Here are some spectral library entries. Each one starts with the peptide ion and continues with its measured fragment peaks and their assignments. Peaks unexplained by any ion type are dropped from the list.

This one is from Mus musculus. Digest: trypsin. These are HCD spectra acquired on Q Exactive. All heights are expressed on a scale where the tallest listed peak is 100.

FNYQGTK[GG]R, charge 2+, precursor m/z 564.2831
84.045 5 Imm-Q-NH3
87.056 4 Imm-N
101.071 4 Imm-Q
112.087 3 Imm-R-NH3
120.081 100 Imm-F
136.075 27 Imm-Y
175.119 19 y1
234.123 4 a2
245.092 17 b2-NH3
262.118 52 b2
292.128 4 internal YQ
425.182 10 b3
433.727 8 y6^2+
575.325 62 y4
686.351 4 y5-NH3
703.385 35 y5
849.416 4 y6-NH3
866.446 55 y6
980.482 5 y7
Confidence: 99%